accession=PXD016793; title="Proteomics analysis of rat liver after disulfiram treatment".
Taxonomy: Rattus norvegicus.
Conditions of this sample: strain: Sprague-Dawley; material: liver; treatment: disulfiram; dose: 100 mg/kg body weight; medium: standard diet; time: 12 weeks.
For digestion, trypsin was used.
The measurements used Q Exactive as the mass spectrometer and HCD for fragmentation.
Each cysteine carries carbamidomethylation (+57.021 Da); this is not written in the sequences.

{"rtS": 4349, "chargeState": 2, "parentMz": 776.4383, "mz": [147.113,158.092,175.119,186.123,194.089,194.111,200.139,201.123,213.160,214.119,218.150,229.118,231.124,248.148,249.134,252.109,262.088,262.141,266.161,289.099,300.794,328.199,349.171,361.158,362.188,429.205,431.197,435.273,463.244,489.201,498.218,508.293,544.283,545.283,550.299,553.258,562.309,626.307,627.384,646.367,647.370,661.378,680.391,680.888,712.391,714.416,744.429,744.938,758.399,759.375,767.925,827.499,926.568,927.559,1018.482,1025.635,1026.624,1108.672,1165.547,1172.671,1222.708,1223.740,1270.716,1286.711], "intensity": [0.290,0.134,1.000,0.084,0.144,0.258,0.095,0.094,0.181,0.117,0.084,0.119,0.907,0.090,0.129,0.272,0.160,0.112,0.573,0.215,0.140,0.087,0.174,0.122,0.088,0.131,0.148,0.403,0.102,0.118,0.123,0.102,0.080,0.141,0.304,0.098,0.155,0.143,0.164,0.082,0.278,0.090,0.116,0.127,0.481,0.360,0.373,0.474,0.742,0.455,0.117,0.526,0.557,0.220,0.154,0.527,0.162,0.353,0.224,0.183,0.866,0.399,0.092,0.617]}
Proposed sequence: KHNM[Oxidation]VVISPILER (confidence 99%)
Modifications: oxidation on M4; Monoisotopic mass: 1550.8603 Da; Precursor error: +1.1 ppm; Share of listed intensity explained: 45%; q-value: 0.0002; Source protein: Beta-ureidopropionase (Upb1, Q03248); Position in protein: 157-169; Measured neutral mass: 1550.862 Da; Order taken from the database: P9-E12
Fragment annotation: 175.12 y1; 627.38 y5; 714.42 y6; 827.50 y7; 926.57 y8; 1025.64 y9; 1172.67 y10; 1286.71 y11; 712.39 y12 2+; 266.16 b2; 626.31 b5; 158.09 y1-NH3; 1108.67 y10-CH4SO; 1222.71 y11-CH4SO; 680.39 y12-CH4SO 2+; 248.15 b2-H2O; 249.13 b2-NH3; 463.24 b4-CH4SO; 562.31 b5-CH4SO; 661.38 b6-CH4SO; 767.93 prec-NH3 2+; 680.89 y12-CH4SO 2+ isotope